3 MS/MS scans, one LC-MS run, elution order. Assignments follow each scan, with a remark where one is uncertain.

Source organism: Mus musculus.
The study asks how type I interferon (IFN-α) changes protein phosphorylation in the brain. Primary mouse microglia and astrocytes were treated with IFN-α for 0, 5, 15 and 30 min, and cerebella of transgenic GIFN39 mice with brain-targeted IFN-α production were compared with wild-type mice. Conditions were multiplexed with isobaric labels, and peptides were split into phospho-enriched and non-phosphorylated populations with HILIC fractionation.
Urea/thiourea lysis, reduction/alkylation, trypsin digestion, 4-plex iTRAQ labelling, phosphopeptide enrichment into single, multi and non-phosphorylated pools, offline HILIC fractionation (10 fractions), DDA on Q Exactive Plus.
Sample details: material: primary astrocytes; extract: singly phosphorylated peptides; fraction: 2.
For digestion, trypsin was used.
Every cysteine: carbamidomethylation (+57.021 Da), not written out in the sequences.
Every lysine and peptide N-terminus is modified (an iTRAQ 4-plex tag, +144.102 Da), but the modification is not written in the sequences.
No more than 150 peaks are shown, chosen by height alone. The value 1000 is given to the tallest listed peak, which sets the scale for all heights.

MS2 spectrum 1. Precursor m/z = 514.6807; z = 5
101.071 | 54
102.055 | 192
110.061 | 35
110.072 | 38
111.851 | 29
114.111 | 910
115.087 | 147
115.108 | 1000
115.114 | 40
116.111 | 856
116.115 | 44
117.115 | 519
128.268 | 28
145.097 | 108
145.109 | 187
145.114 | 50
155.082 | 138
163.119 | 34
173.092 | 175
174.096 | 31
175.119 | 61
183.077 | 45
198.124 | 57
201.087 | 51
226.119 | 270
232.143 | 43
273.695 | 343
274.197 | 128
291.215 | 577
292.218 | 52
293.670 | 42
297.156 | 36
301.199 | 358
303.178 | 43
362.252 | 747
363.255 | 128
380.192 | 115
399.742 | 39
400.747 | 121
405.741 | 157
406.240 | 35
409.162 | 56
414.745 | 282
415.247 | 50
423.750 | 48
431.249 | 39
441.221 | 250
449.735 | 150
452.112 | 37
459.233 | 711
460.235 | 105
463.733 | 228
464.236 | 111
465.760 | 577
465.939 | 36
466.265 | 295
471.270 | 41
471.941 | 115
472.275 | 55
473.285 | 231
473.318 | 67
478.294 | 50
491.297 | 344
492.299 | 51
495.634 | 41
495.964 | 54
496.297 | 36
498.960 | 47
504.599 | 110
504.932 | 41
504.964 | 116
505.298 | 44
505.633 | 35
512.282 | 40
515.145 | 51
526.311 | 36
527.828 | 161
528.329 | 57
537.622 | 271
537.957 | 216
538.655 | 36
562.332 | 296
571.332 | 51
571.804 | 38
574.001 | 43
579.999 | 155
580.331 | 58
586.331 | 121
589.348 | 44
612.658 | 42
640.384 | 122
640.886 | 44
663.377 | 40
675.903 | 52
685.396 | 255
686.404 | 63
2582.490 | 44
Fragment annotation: y1+ (291.215); y2+ (362.252); y3+ (491.297); y4+ (562.332); y5+ (663.377); b1+ (232.143); b2+ (303.178); b6++ (463.733); b10+++ (504.599); b11+++ (537.622); b13+++ (612.658); y3-H2O+ (473.285); b4-H3PO4+ (459.233); b6-H3PO4++ (414.745); internal AT-CO (145.097); internal AT-H2O (155.082); internal AT (173.092); internal AE-H2O (183.077); internal PQ-CO (198.124); internal AE (201.087); internal PQ (226.119); internal PQA (297.156); internal TKV (473.318); internal KPDT (586.331); internal PDTKV (685.396); Q immonium (101.071); E immonium (102.055); tag ion (145.109); tag reporter (114.111); tag reporter (115.108); tag reporter (115.114); tag reporter (116.111); tag reporter (116.115); tag reporter (117.115); internal AT M+1 (174.096); y1+ M+1 (292.218); y2+ M+1 (363.255); b6-H3PO4++ M+1 (415.247); b4-H3PO4+ M+1 (460.235); b6++ M+1 (464.236); y3+ M+1 (492.299); b10+++ M+1 (504.932); b11+++ M+1 (537.957); internal PDTKV M+1 (686.404)
Top candidate: SASS[Phospho]PKPDTKVPQATAEAK (fair) / SAS[Phospho]SPKPDTKVPQATAEAK (speculative)

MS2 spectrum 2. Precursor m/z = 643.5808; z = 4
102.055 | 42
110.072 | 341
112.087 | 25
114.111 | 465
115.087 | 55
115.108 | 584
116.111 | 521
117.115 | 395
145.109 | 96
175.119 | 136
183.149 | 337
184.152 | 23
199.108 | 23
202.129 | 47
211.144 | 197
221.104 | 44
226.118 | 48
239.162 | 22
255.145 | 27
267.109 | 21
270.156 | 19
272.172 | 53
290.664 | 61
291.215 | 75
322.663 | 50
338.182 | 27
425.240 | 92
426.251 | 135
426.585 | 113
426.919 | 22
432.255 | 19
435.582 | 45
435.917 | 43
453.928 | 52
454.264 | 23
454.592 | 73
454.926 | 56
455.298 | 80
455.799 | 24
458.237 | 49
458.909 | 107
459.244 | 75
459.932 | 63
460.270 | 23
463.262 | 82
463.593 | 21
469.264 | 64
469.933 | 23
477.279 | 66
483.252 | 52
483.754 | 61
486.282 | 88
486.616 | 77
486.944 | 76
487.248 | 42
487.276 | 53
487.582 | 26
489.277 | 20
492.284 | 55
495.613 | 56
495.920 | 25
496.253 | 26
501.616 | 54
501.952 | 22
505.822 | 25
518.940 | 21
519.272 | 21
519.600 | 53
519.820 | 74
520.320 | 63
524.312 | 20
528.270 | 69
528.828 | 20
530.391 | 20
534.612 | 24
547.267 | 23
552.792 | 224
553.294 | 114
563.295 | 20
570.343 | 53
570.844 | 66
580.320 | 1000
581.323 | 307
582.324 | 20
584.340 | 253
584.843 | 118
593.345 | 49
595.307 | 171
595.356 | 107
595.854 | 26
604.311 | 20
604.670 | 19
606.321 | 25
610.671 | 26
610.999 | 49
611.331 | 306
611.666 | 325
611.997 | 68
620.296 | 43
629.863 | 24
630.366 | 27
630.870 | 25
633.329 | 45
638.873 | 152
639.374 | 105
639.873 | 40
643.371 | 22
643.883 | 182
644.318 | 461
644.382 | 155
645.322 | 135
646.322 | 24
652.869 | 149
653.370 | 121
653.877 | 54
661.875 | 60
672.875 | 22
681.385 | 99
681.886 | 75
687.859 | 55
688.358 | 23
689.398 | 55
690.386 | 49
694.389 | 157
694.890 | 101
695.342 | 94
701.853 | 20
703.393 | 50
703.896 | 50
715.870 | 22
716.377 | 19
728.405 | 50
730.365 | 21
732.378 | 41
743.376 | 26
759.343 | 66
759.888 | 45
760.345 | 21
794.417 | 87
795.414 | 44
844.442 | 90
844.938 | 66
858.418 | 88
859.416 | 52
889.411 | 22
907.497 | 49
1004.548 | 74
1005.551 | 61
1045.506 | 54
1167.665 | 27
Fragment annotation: y1+ (175.119); y2+ (272.172); y4+ (547.267); y5++ (322.663); y6+ (759.343); y7+ (858.418); b2+ (530.391); b8++ (633.329); b9++ (701.853); y2-NH3+ (255.145); y5-CH4SO+ (580.320); y5-CH4SO++ (290.664); y7-CH4SO+ (794.417); y8-CH4SO+ (907.497); y9-CH4SO+ (1004.548); b6-H3PO4++ (455.298); b7-H3PO4++ (519.820); b8-H3PO4+ (1167.665); b8-H3PO4++ (584.340); b9-H3PO4++ (652.869); b10-H3PO4++ (703.393); b10-H2O++ (743.376); E immonium (102.055); H immonium (110.072); R-NH3 immonium (112.087); tag ion (145.109); tag reporter (114.111); tag reporter (115.108); tag reporter (116.111); tag reporter (117.115); b6-H3PO4++ M+1 (455.799); b7-H3PO4++ M+1 (520.320); y5-CH4SO+ M+1 (581.323); y5-CH4SO+ M+2 (582.324); b8-H3PO4++ M+1 (584.843); b9-H3PO4++ M+1 (653.370); b9-H3PO4++ M+2 (653.877); b10-H3PO4++ M+1 (703.896); y6+ M+1 (760.345); y7-CH4SO+ M+1 (795.414); y7+ M+1 (859.416); y9-CH4SO+ M+1 (1005.551)
Top candidate: LKPRGS[Phospho]EEHTPLVDPQM[Oxidation]PR (firm)

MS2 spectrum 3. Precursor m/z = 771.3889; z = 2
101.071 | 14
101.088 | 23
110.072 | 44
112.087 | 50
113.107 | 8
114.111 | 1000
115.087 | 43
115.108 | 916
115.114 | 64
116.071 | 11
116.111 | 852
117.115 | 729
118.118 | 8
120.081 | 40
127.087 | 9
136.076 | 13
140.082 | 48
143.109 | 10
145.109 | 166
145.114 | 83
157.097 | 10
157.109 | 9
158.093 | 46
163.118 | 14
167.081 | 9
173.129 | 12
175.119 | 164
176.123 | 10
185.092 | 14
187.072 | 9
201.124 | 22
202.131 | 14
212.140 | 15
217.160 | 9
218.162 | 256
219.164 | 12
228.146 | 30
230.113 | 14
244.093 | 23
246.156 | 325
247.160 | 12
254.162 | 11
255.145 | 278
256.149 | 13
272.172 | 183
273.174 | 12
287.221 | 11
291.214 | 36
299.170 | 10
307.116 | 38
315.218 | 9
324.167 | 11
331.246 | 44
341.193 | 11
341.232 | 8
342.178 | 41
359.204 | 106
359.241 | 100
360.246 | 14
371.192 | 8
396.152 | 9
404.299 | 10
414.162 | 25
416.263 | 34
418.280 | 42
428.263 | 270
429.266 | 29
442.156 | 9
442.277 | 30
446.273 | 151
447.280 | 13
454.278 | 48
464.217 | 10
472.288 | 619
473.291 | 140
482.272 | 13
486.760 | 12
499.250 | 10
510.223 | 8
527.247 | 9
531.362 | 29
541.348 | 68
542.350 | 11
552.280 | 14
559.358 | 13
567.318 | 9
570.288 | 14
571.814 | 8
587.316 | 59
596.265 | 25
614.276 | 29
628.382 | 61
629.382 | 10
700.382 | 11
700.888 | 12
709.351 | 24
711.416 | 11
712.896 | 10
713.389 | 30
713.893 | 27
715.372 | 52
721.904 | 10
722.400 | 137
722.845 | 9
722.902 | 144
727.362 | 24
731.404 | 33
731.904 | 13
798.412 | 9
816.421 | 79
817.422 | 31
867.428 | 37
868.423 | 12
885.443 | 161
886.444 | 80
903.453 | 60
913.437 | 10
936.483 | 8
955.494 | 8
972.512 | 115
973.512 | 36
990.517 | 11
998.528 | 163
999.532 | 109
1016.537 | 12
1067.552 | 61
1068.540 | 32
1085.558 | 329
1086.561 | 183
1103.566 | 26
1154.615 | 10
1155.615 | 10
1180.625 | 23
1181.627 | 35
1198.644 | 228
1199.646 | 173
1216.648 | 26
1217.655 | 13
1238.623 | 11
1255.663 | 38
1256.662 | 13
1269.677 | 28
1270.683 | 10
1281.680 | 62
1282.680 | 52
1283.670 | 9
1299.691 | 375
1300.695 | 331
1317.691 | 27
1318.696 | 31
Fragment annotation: y1+ (175.119); y2+ (272.172); y3+ (359.204); y4+ (472.288); y5+ (587.316); y6+ (715.372); y7+ (816.421); b1+ (246.156); b2+ (359.241); b3+ (446.273); b4+ (559.358); y1-H2O+ (157.109); y1-NH3+ (158.093); y2-H2O+ (254.162); y2-NH3+ (255.145); y3-H2O+ (341.193); y3-NH3+ (342.178); y4-H2O+ (454.278); y5-NH3+ (570.288); y7-H2O+ (798.412); y8-H3PO4+ (885.443); y9-H3PO4+ (998.528); y10-H3PO4+ (1085.558); y11-H3PO4+ (1198.644); b2-H2O+ (341.232); b3-H2O+ (428.263); b4-H2O+ (541.348); b5-H3PO4+ (628.382); b8-H3PO4+ (972.512); b11-H3PO4+ (1269.677); a1+ (218.162); a2+ (331.246); a3+ (418.280); a4+ (531.362); p-H3PO4++ (722.400); internal SP-CO (157.097); internal SP-H2O (167.081); internal LS-CO (173.129); internal SP (185.092); internal LS (201.124); internal TQ (230.113); internal QD (244.093); Q immonium (101.071); R-NH3 immonium (112.087); tag ion (145.109); tag reporter (114.111); tag reporter (115.108); tag reporter (115.114); tag reporter (116.111); tag reporter (117.115); tag reporter M+1 (118.118); y1+ M+1 (176.123); a1+ M+1 (219.164); b1+ M+1 (247.160); y2-NH3+ M+1 (256.149); y2+ M+1 (273.174); b2+ M+1 (360.246); b3-H2O+ M+1 (429.266); b3+ M+1 (447.280); y4+ M+1 (473.291); b4-H2O+ M+1 (542.350); b5-H3PO4+ M+1 (629.382); p-H3PO4++ M+1 (722.902); y7+ M+1 (817.422); y8-H3PO4+ M+1 (886.444); b8-H3PO4+ M+1 (973.512); y9-H3PO4+ M+1 (999.532); y10-H3PO4+ M+1 (1086.561); y11-H3PO4+ M+1 (1199.646); b11-H3PO4+ M+1 (1270.683)
Top candidate: TLSIS[Phospho]TQDLSPR (firm)